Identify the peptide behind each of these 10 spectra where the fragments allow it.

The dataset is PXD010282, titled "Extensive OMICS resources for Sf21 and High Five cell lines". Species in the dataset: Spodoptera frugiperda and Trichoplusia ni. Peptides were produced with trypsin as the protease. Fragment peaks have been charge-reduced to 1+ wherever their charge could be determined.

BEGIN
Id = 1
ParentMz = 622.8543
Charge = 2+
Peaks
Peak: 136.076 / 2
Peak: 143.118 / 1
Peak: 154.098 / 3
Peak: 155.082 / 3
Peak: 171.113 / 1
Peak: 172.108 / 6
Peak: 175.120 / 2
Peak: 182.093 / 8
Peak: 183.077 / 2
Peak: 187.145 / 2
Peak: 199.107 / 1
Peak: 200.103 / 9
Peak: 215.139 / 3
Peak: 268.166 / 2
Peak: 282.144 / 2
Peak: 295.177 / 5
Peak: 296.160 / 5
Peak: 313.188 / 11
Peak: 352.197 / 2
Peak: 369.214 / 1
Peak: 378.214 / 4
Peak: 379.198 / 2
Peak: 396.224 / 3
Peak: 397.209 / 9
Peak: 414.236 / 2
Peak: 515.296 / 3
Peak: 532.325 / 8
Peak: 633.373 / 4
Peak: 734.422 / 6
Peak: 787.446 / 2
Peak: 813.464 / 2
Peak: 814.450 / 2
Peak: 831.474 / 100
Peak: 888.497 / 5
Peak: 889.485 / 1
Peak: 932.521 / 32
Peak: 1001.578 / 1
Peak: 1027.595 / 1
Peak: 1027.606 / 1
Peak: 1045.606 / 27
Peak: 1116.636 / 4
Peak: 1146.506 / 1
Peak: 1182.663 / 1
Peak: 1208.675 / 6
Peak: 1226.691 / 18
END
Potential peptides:
#1 QALTPTTPLFR (very strong)
Error: +1.3 ppm | Matched intensity: 82%
Fragment annotation: internal TP-CO at 171.113, a2 at 172.108, y1 at 175.120, b2-H2O at 182.093, b2-NH3 at 183.077, internal LT-CO at 187.145, internal TP at 199.107, b2 at 200.103, internal LT at 215.139, b3-H2O at 295.177, b3-NH3 at 296.160, b3 at 313.188, b4-H2O at 396.224, b4-NH3 at 397.209, b4 at 414.236, y4-NH3 at 515.296, y4 at 532.325, y5 at 633.373, y6 at 734.422, y7-H2O at 813.464, y7-NH3 at 814.450, y7 at 831.474, y8 at 932.521, y9-H2O at 1027.595, y9 at 1045.606, y10 at 1116.636

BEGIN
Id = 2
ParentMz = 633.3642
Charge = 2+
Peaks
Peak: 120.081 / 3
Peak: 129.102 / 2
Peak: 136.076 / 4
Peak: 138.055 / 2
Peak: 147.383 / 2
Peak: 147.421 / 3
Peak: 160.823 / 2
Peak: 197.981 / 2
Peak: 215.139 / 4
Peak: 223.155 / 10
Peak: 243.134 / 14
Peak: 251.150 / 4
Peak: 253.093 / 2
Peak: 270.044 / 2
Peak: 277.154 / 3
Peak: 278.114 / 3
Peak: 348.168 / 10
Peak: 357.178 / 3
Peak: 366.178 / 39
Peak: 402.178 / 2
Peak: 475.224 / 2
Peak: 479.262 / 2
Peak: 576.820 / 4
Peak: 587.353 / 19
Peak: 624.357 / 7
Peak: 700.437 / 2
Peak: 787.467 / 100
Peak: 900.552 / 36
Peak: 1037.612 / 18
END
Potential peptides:
#1 LDHISLPLTTR (weak)
#2 LDHLSLPLTTR (weak)
The sequence fits with Ile and with Leu.
Fragment annotation for the first candidate: internal LT at 215.139, internal HI-CO at 223.155, internal HI at 251.150, internal DH at 253.093, b3-H2O at 348.168, b3 at 366.178, b4 at 479.262, y10^2 at 576.820, y5 at 587.353, parent-H2O^2 at 624.357, y6 at 700.437, y7 at 787.467, y8 at 900.552, y9 at 1037.612

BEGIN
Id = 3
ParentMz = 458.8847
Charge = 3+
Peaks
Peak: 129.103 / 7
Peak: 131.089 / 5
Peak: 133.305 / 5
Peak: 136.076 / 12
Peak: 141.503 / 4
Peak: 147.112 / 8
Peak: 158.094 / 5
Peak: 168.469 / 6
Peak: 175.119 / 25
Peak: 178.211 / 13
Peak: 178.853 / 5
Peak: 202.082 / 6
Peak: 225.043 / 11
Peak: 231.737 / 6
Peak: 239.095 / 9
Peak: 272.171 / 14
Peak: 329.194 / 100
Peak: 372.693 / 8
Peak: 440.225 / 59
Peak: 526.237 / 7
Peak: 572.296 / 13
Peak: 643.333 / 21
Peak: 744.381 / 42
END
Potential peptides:
#1 NDASGSVTAYHPR (strong)
Error: -0.1 ppm | Matched intensity: 37% | Protein match: HECT-type E3 ubiquitin transferase (LOC113492745, A0A7E5VD20) | Organism: Trichoplusia ni
Fragment annotation: imm. Y at 136.076, y1-NH3 at 158.094, y1 at 175.119, a2 at 202.082, y2 at 272.171, y6^2 at 372.693, y4 at 572.296, y5 at 643.333, y6 at 744.381

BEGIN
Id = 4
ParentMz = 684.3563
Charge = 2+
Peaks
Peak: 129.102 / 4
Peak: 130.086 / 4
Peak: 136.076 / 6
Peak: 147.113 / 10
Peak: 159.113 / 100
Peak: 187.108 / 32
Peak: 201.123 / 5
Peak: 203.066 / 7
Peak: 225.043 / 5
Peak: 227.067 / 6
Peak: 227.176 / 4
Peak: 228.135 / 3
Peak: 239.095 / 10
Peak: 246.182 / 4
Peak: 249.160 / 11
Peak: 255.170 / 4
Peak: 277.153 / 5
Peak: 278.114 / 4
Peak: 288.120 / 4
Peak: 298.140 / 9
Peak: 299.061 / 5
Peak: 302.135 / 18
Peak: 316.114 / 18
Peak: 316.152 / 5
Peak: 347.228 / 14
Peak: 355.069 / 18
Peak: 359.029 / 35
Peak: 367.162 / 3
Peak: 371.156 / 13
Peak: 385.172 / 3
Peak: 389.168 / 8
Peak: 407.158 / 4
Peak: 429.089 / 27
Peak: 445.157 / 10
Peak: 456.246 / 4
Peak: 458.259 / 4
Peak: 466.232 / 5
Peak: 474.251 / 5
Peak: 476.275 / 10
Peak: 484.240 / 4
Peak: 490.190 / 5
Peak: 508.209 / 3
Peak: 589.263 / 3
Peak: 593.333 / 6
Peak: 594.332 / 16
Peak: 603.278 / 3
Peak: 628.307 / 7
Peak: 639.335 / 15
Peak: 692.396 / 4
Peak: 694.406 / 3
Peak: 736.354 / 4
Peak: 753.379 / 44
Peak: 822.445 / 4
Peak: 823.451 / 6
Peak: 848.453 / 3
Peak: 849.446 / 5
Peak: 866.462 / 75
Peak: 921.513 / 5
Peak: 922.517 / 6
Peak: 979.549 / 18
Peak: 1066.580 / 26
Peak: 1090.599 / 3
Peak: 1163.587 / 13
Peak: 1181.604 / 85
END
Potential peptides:
#1 SVDSLLNYETVK (very strong)
Error: +0.0 ppm | Matched intensity: 68%
Fragment annotation: y1-H2O at 129.102, y1-NH3 at 130.086, imm. Y at 136.076, y1 at 147.113, a2 at 159.113, b2 at 187.108, internal SL at 201.123, internal DS at 203.066, internal LL at 227.176, internal LN at 228.135, y2 at 246.182, internal NY at 278.114, internal DSL-H2O at 298.140, b3 at 302.135, internal DSL at 316.152, y3 at 347.228, b4-H2O at 371.156, b4 at 389.168, internal NYE at 407.158, y4-H2O at 458.259, y4 at 476.275, b5-H2O at 484.240, y5 at 639.335, y6-NH3 at 736.354, y6 at 753.379, y7-H2O at 848.453, y7 at 866.462, y8 at 979.549, y9 at 1066.580, y10-H2O at 1163.587, y10 at 1181.604

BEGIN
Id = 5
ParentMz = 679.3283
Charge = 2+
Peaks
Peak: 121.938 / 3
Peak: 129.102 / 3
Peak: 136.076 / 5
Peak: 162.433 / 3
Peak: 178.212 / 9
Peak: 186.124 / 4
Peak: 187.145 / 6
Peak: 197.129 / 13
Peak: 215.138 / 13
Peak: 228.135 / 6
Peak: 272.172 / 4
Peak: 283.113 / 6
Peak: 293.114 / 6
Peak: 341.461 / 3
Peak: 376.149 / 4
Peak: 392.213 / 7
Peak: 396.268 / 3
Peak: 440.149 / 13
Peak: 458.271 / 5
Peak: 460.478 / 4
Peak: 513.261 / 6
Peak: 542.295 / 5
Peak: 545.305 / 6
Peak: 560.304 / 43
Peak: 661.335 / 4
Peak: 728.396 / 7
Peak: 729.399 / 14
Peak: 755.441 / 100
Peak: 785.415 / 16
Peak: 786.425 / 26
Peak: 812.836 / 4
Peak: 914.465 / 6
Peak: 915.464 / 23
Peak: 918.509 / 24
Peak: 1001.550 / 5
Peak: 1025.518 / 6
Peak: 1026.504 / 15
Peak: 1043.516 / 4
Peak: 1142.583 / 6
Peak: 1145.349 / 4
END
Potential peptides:
#1 YEM[Oxidation]YPLSPVSR (very strong)
Error: +2.7 ppm | Matched intensity: 37%
Fragment annotation: imm. Y at 136.076, b2 at 293.114, b3-CH4SO at 376.149, b3 at 440.149, y4 at 458.271, y5 at 545.305, y7 at 755.441, y8 at 918.509

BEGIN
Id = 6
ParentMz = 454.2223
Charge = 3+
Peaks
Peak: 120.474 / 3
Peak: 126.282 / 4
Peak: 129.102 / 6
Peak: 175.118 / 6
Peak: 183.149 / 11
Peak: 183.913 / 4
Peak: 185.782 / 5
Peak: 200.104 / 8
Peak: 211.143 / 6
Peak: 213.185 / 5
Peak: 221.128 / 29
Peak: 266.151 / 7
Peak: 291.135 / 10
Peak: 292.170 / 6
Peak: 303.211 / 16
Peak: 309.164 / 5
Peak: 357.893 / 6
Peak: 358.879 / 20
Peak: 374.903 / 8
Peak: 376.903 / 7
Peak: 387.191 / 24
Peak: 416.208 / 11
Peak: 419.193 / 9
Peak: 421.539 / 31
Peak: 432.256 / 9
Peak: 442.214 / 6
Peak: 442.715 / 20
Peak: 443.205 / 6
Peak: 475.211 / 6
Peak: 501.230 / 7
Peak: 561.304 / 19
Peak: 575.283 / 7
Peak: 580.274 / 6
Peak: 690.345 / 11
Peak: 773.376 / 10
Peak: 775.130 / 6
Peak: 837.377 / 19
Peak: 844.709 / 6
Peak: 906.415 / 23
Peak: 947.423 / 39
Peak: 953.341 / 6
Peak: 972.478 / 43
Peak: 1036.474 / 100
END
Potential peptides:
#1 NPLAQM[Oxidation]EEEKR (very strong)
Error: -0.1 ppm | Matched intensity: 54%
Fragment annotation: y1 at 175.118, y2 at 303.211, y6-CH4SO^2 at 387.191, y10^3 at 416.208, y6^2 at 419.193, y3 at 432.256, y4 at 561.304, y9^2 at 575.283, y5 at 690.345, y6-CH4SO at 773.376, y6 at 837.377, y7-H2O at 947.423, y8-CH4SO at 972.478, y8 at 1036.474

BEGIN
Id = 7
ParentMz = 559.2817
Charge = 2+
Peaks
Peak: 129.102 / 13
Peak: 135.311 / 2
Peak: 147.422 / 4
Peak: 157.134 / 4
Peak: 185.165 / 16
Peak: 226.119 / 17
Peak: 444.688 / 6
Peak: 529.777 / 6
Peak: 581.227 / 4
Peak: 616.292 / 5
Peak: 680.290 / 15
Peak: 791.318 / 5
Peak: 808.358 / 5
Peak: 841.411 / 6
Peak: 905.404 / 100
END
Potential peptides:
#1 VLPQVGDM[Oxidation]DK (strong)
Error: +0.3 ppm | Matched intensity: 92% | Protein match: Inner centromere protein A isoform X1 (LOC113502905, A0A7E5WIE1) | Organism: Trichoplusia ni
Fragment annotation: y1-H2O at 129.102, a2 at 185.165, internal PQ at 226.119, y8-NH3^2 at 444.688, y5 at 581.227, y6-CH4SO at 616.292, y6 at 680.290, y7-NH3 at 791.318, y7 at 808.358, y8-CH4SO at 841.411, y8 at 905.404

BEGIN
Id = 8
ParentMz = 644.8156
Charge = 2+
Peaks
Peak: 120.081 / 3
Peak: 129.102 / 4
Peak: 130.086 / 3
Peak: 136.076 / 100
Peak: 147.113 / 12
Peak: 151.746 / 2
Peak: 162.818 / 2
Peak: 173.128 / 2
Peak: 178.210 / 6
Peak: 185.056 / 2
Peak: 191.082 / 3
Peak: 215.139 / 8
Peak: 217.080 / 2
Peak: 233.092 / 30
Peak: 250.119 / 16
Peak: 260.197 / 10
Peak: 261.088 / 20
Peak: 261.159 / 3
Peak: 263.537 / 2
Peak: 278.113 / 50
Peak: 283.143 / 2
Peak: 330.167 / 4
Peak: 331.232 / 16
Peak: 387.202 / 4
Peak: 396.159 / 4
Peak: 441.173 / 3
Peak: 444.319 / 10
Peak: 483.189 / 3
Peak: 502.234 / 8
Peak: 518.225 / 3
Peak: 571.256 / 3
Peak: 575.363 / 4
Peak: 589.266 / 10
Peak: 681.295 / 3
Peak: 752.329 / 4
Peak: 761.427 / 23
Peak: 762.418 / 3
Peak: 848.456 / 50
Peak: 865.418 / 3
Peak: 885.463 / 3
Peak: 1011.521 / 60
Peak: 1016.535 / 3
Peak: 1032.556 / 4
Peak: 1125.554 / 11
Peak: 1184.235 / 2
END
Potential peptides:
#1 YNYSDAMLAIK (very strong)
Error: -0.2 ppm | Matched intensity: 75% | Protein match: Uncharacterized protein LOC113491835 (LOC113491835, A0A7E5V940) | Organism: Trichoplusia ni
Fragment annotation: y1-H2O at 129.102, y1-NH3 at 130.086, imm. Y at 136.076, y1 at 147.113, a2 at 250.119, y2 at 260.197, b2-NH3 at 261.088, b2 at 278.113, y3 at 331.232, b3 at 441.173, y4 at 444.319, y5 at 575.363, y7 at 761.427, y8 at 848.456, y9 at 1011.521, y10 at 1125.554

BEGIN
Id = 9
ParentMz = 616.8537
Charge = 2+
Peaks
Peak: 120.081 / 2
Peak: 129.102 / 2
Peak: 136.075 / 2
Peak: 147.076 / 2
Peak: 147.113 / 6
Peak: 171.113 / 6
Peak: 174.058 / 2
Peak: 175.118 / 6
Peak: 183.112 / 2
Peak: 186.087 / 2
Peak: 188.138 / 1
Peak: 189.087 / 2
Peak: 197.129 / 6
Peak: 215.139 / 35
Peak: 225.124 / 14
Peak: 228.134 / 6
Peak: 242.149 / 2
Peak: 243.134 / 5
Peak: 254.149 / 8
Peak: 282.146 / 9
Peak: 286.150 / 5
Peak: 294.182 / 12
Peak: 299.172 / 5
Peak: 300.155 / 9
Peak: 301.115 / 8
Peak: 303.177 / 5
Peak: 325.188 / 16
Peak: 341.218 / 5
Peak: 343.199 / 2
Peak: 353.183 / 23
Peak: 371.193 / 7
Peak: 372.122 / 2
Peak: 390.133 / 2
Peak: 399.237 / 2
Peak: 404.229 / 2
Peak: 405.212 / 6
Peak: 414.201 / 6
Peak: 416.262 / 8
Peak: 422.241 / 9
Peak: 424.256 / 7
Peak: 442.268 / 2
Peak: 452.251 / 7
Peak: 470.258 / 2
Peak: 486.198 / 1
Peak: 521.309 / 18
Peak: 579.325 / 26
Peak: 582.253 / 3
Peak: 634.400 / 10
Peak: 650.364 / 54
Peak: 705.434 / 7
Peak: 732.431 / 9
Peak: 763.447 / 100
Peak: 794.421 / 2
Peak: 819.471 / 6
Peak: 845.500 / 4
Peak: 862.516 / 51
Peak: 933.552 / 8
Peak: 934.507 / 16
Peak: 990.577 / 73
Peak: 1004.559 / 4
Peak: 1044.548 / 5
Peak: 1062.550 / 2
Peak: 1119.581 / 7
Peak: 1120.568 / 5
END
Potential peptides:
#1 ELGAVLAYLQR (very strong)
Error: +0.3 ppm | Matched intensity: 70%
Fragment annotation: imm. Y at 136.075, internal LG at 171.113, y1 at 175.118, a2 at 215.139, b2-H2O at 225.124, internal GAV at 228.134, internal LQ at 242.149, b2 at 243.134, b3-H2O at 282.146, y2-NH3 at 286.150, b3 at 300.155, y2 at 303.177, internal LGAV at 341.218, a4 at 343.199, b4-H2O at 353.183, b4 at 371.193, y3-NH3 at 399.237, internal YLQ at 405.212, y3 at 416.262, a5 at 442.268, b5-H2O at 452.251, b5 at 470.258, y4 at 579.325, y5 at 650.364, y6 at 763.447, y7 at 862.516, y8 at 933.552, y9 at 990.577

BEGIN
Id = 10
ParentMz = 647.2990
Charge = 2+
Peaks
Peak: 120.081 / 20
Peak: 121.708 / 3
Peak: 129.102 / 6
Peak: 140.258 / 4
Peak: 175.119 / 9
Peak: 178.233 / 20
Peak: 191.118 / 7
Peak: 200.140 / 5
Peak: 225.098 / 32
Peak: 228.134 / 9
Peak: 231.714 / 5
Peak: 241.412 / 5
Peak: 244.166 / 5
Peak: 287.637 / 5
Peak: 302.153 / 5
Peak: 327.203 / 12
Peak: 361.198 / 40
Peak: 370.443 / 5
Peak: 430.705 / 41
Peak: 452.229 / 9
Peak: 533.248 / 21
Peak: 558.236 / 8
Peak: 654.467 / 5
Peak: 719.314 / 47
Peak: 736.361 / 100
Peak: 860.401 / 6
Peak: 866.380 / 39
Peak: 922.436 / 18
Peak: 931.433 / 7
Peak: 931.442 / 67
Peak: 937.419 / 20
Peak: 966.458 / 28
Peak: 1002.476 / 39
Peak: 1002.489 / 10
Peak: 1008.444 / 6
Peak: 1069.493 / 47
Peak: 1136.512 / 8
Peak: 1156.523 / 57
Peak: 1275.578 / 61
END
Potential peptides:
#1 HSFADPSDYVR (very strong)
Error: +3.8 ppm | Matched intensity: 31%
Fragment annotation: imm. F at 120.081, y1 at 175.119, b2 at 225.098, y6 at 736.361, y9 at 1069.493, y10 at 1156.523